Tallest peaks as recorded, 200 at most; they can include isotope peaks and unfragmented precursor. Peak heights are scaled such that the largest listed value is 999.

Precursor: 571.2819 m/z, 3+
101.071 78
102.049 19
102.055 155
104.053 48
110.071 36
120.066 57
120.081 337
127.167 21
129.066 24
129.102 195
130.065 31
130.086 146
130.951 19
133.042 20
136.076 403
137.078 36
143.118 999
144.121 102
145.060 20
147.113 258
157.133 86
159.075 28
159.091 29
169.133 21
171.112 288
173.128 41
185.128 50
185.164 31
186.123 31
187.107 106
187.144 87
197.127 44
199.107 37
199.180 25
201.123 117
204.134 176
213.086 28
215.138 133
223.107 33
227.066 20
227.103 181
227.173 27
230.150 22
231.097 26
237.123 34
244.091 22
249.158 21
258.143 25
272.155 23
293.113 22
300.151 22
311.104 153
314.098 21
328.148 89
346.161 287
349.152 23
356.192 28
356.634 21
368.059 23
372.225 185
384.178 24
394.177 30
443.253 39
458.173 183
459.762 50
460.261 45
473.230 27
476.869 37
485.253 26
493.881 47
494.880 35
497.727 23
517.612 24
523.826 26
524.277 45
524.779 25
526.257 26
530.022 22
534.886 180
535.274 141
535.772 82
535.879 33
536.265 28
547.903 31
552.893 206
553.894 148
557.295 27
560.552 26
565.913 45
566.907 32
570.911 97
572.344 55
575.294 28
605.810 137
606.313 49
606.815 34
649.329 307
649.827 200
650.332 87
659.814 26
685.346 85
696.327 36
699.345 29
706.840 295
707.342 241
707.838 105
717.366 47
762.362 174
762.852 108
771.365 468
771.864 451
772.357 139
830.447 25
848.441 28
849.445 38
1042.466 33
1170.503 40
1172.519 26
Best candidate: GLEDSYEGRVSFPAGK - 0.99
Modifications: none; Molecular formula: C75H114N20O26; Theoretical neutral mass: 1710.8213 Da; Intensity explained: 60%; Protein match: Putative phospholipase B-like 2 (PLBD2, Q8NHP8); Protein positions: 191-206; Species: Homo sapiens; Observed mass: 1710.824 Da
Annotation: 147.113 [y1]; 204.134 [y2]; 372.225 [y4]; 459.762 [y9^2]; 524.277 [y10^2]; 605.810 [y11^2]; 649.329 [y12^2]; 706.840 [y13^2]; 771.365 [y14^2]; 171.112 [b2]; 300.151 [b3]; 129.102 [y1-H2O]; 130.086 [y1-NH3]; 186.123 [y2-H2O]; 187.107 [y2-NH3]; 258.143 [y3-NH3]; 762.362 [y14-H2O^2]; 762.852 [y14-NH3^2]; 143.118 [a2]; 272.155 [a3]; 101.071 [int AG-CO]; 129.066 [int AG]; 293.113 [int YE]; 102.055 [imm(E)]; 120.081 [imm(F)]; 136.076 [imm(Y)]; 137.078 [imm(Y) isotope]; 144.121 [a2 isotope]; 460.261 [y9^2 isotope]; 524.779 [y10^2 isotope]; 606.313 [y11^2 isotope]; 606.815 [y11^2 2nd isotope]; 649.827 [y12^2 isotope]; 650.332 [y12^2 2nd isotope]; 707.342 [y13^2 isotope]; 707.838 [y13^2 2nd isotope]; 771.864 [y14^2 isotope]

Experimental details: This one is from Homo sapiens. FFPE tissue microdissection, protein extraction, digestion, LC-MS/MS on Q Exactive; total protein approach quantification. Sample conditions: material: colorectal tissue, microdissected cells (FFPE); clinical group: normal mucosa. The digestion used trypsin. The spectra were recorded with HCD fragmentation.